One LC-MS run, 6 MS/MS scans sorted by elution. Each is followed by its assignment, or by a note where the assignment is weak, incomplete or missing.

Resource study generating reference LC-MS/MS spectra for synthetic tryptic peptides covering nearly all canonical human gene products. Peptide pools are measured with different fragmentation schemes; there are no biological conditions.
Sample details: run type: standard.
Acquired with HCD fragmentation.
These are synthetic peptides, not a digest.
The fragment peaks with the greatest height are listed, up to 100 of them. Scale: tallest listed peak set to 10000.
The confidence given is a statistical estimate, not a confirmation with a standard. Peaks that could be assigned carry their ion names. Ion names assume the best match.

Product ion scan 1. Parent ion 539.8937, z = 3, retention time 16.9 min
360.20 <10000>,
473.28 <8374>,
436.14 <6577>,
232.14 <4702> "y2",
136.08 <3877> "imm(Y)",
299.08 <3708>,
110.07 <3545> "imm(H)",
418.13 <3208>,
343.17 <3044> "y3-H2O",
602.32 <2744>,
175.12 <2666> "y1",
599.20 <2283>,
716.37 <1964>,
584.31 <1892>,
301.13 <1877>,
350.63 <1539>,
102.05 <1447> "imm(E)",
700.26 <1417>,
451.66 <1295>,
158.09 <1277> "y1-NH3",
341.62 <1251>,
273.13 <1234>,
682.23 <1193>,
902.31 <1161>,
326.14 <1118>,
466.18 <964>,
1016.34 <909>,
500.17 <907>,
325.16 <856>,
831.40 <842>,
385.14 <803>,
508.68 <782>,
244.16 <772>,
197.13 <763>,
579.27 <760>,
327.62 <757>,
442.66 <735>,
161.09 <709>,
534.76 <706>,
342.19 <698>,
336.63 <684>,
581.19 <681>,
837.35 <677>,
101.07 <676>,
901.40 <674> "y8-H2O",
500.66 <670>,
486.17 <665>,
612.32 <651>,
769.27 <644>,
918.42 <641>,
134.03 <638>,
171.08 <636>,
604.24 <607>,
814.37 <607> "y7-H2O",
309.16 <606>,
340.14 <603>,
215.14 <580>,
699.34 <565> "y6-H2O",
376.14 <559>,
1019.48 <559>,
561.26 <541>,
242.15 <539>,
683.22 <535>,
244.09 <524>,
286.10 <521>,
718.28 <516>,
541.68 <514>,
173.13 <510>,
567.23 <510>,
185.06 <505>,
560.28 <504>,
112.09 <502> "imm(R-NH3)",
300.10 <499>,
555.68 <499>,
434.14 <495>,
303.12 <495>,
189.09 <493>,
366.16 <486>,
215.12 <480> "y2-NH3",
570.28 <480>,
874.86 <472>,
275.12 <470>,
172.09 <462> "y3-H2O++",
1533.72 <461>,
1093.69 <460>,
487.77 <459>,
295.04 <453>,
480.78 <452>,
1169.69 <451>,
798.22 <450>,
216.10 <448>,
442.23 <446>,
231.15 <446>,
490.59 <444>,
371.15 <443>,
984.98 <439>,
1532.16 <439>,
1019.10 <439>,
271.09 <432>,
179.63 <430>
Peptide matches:
1) C(cam)HHYTSDNELEGR (0.60)
2) something unlisted (0.40)

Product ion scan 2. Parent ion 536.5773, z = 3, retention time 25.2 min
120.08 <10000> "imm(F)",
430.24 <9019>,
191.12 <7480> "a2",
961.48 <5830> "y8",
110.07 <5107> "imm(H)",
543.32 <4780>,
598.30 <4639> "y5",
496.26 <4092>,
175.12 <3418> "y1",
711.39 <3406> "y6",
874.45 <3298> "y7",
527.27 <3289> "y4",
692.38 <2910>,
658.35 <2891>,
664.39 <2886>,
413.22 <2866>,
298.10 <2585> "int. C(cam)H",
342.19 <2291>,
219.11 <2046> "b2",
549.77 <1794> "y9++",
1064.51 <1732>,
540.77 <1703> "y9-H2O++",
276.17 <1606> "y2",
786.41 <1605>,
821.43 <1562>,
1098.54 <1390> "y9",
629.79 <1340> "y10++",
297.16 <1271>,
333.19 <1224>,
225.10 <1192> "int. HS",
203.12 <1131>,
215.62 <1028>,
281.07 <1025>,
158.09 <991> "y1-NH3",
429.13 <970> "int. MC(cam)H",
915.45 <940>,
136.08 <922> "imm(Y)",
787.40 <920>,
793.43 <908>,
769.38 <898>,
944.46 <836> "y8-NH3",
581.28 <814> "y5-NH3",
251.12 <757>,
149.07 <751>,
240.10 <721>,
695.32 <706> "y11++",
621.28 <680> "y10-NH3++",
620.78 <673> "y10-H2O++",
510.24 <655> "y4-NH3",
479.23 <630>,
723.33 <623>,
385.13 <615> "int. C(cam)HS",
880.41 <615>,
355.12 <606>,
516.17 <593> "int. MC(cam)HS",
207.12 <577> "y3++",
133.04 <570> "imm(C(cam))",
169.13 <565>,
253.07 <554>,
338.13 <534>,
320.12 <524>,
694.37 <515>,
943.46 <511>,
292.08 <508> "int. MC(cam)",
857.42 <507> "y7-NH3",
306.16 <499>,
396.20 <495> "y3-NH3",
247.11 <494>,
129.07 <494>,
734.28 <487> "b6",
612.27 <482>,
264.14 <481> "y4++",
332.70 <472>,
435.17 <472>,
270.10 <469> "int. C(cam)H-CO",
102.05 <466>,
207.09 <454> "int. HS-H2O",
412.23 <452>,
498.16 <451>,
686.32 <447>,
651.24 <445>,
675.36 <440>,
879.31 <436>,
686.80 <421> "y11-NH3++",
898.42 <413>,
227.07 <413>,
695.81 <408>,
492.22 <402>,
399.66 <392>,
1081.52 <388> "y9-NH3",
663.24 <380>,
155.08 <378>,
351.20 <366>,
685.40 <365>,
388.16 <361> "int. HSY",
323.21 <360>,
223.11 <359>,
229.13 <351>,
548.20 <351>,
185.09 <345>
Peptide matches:
1) AFMC(cam)HSYLANHTR (0.99)
Modifications: carbamidomethylation on C4
Theoretical neutral mass: 1606.7133 Da
Precursor error: -2.0 ppm
Order not fixed by the main ion series: A1-F2

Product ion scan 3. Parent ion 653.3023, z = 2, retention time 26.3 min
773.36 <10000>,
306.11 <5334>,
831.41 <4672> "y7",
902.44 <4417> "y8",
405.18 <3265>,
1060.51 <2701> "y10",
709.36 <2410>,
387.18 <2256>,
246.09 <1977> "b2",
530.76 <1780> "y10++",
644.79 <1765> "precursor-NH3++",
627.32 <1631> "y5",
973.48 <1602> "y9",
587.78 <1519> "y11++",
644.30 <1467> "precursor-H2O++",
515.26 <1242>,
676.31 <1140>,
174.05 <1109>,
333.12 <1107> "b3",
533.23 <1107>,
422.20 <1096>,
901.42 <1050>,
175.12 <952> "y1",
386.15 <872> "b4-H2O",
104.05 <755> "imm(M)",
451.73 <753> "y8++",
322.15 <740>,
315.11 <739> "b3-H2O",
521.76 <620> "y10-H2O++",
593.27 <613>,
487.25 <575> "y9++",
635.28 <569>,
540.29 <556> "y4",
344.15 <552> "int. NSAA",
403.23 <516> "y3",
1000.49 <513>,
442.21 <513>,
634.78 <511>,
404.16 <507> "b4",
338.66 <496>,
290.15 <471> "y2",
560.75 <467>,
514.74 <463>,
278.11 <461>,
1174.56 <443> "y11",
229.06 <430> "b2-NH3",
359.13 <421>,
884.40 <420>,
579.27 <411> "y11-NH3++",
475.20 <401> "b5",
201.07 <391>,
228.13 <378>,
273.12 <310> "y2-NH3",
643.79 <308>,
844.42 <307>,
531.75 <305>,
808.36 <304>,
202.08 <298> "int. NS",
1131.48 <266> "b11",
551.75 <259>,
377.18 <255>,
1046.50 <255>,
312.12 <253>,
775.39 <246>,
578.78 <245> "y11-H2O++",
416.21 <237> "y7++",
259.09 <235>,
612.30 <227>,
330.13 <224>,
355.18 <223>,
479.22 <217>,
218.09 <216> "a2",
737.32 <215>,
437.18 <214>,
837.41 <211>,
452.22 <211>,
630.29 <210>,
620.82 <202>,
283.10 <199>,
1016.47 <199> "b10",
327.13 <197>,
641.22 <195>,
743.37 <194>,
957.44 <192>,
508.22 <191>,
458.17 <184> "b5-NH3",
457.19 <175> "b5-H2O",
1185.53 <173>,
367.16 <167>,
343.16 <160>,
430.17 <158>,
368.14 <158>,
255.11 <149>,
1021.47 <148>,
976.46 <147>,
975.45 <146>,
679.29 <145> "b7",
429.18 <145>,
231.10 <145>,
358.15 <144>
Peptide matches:
1) MNSAAGFSHLDR (0.99)
Modifications: none
Theoretical neutral mass: 1304.5932 Da
Precursor error: -2.4 ppm
Order not fixed by the main ion series: G6-F7

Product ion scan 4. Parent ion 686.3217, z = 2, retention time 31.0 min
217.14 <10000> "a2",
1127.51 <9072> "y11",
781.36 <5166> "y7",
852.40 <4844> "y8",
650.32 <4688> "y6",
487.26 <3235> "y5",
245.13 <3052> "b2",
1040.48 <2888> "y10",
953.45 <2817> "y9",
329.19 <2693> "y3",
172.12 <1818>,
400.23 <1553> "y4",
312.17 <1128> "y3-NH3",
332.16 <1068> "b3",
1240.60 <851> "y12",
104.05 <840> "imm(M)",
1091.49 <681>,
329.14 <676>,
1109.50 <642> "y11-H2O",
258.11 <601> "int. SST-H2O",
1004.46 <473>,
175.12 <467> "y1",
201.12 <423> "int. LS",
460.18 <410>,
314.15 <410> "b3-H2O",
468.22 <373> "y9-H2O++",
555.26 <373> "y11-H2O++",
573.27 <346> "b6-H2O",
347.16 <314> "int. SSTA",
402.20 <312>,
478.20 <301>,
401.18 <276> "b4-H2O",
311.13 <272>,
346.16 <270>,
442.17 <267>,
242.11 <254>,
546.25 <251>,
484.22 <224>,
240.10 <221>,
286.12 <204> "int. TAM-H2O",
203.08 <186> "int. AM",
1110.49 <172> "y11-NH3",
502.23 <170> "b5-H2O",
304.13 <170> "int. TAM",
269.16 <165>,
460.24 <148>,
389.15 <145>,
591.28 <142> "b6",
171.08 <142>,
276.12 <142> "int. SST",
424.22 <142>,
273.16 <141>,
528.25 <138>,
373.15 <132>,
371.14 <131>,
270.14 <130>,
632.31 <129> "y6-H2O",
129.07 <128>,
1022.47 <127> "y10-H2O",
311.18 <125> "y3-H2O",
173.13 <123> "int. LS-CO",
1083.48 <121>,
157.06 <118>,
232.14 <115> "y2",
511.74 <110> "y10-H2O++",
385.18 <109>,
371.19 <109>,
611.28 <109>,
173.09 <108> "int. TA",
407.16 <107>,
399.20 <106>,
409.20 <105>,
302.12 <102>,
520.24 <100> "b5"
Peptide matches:
1) MLSSTAMYSAPGR (0.99)
Modifications: none
Theoretical neutral mass: 1370.6323 Da
Precursor error: -2.5 ppm
Order not fixed by the main ion series: none

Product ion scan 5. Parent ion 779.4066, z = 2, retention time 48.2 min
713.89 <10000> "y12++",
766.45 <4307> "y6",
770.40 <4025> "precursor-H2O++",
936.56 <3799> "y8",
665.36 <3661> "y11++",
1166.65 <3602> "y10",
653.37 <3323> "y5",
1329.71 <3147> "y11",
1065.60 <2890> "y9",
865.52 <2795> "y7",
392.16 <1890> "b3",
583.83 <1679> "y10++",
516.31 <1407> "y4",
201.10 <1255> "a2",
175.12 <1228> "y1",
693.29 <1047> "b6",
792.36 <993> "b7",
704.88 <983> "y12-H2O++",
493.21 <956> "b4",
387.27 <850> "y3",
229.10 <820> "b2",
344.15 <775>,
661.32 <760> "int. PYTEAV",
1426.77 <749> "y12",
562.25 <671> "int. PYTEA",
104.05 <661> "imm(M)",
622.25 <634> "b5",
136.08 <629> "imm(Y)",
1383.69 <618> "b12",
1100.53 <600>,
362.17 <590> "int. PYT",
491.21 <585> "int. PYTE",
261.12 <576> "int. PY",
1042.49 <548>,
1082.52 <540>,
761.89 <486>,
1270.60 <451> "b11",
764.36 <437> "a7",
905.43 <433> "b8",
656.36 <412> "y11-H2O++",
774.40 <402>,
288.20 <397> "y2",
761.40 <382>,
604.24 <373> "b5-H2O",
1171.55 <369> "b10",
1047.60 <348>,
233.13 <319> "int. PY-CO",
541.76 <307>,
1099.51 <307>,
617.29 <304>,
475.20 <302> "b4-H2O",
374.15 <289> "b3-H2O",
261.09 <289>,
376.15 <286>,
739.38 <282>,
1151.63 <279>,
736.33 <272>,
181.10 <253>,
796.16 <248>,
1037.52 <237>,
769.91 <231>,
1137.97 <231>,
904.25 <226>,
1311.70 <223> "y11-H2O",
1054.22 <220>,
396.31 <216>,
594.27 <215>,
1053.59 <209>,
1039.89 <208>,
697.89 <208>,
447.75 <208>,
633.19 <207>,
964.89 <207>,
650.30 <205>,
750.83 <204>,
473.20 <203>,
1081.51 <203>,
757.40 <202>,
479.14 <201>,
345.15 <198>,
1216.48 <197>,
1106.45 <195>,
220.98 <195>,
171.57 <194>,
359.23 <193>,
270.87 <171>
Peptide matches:
1) MPYTEAVLHEVLR (0.99)
Modifications: none
Theoretical neutral mass: 1556.8021 Da
Precursor error: -2.2 ppm
Order not fixed by the main ion series: none

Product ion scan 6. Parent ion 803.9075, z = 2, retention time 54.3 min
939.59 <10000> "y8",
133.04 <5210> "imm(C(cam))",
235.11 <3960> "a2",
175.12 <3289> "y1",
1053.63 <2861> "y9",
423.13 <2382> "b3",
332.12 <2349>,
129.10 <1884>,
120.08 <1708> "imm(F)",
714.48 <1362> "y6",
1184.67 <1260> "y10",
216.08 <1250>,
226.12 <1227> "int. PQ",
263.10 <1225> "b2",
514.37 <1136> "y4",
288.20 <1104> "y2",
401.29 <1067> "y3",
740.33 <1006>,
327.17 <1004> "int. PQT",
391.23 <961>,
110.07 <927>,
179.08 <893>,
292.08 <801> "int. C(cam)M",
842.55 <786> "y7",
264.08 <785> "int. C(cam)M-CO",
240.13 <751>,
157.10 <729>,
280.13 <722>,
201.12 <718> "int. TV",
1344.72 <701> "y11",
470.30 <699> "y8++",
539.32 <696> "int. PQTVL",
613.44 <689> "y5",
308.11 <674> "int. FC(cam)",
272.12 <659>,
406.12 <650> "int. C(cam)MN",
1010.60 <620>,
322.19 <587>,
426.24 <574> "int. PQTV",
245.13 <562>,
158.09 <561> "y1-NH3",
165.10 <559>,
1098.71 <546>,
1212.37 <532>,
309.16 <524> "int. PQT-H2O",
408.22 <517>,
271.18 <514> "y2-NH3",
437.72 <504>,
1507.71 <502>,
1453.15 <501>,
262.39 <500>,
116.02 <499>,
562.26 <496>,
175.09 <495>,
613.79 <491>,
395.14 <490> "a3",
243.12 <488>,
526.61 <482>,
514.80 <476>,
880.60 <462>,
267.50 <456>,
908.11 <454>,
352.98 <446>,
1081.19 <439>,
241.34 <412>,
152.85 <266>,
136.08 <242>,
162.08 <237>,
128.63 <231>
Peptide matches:
1) DFC(cam)MNPQTVLLLR (0.99)
Modifications: carbamidomethylation on C3
Theoretical neutral mass: 1605.8007 Da
Precursor error: -0.2 ppm
Order not fixed by the main ion series: D1-F2